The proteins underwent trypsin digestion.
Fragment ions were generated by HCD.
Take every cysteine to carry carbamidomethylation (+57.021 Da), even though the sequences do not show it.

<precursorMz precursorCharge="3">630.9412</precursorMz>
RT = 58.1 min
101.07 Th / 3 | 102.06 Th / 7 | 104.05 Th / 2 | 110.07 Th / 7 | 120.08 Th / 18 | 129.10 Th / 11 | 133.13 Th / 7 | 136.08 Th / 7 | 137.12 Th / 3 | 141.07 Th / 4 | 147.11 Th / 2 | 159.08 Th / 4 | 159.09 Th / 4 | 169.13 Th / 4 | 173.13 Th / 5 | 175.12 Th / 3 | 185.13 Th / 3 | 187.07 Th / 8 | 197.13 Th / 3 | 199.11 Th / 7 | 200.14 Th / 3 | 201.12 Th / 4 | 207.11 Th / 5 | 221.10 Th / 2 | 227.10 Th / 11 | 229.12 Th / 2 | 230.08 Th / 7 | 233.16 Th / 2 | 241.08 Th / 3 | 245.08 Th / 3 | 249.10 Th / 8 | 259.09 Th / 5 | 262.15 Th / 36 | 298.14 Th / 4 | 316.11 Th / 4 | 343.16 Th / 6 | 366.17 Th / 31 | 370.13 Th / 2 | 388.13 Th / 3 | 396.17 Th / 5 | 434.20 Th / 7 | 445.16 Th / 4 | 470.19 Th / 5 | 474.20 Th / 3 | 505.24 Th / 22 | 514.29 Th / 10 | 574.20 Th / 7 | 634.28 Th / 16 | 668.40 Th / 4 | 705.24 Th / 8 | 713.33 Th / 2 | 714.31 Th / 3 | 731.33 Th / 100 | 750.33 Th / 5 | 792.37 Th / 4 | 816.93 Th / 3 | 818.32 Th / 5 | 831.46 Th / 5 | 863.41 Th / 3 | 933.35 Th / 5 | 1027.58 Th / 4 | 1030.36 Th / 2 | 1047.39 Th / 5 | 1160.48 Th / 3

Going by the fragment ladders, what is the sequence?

From precursor m/z 630.9412 and charge 3+, the neutral mass comes to 1889.802 Da.

y series, C-terminal end first, starting from the mass of water plus a proton (19.018):
y1 175.12: +156.10 = R
y2 262.15: +87.03 = S
y4 434.20: +172.05 = a gap, perhaps D + G
y5 505.24: +71.04 = A
y6 634.28: +129.04 = E
y7 731.33: +97.05 = P
Remainder from the last y ion to MH+: 1159.48 = a gap of unknown composition

Reading the b ions from the N-terminus, with a proton (1.007) as the start:
b 187.07: +186.06 = a gap, perhaps W, or A + D, or E + G
b 316.11: +129.04 = E
b 445.16: +129.05 = E
b 574.20: +129.04 = E
b 705.24: +131.04 = M
b 818.32: +113.08 = L/I
b 933.35: +115.03 = D
b 1047.39: +114.04 = N
b 1160.48: +113.09 = L/I

From these steps alone: [186.06 Da]EEEMLDNLPEA[172.05 Da]SR. Mass does not tell L from I, so L stands for either.

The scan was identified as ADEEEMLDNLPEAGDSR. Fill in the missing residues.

AD weighs 186.064, for the gap of 186.06.
GD weighs 172.048, for the gap of 172.05.
Its calculated mass is 1889.795 Da, and the precursor gives 1889.802.

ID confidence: firm
Annotated peaks:
| m/z | ion |
|---|---|
| 102.06 | imm E |
| 104.05 | imm M |
| 159.08 | a2+ |
| 175.12 | y1+ |
| 187.07 | b2+ |
| 199.11 | PE-CO internal |
| 201.12 | LD-CO internal |
| 227.10 | PE internal |
| 229.12 | LD internal |
| 230.08 | DN internal |
| 241.08 | EE-H2O internal |
| 245.08 | DE internal |
| 259.09 | EE internal |
| 262.15 | y2+ |
| 298.14 | PEA internal |
| 316.11 | b3+ |
| 343.16 | LDN internal |
| 366.17 | y7++ |
| 370.13 | EEE-H2O internal |
| 388.13 | EEE internal |
| 434.20 | y4+ |
| 445.16 | b4+ |
| 470.19 | PEAGD internal |
| 474.20 | MLDN internal |
| 505.24 | y5+ |
| 574.20 | b5+ |
| 634.28 | y6+ |
| 705.24 | b6+ |
| 713.33 | y7-H2O+ |
| 714.31 | y7-NH3+ |
| 731.33 | y7+ |
| 818.32 | b7+ |
| 933.35 | b8+ |
| 1030.36 | b9-NH3+ |
| 1047.39 | b9+ |
| 1160.48 | b10+ |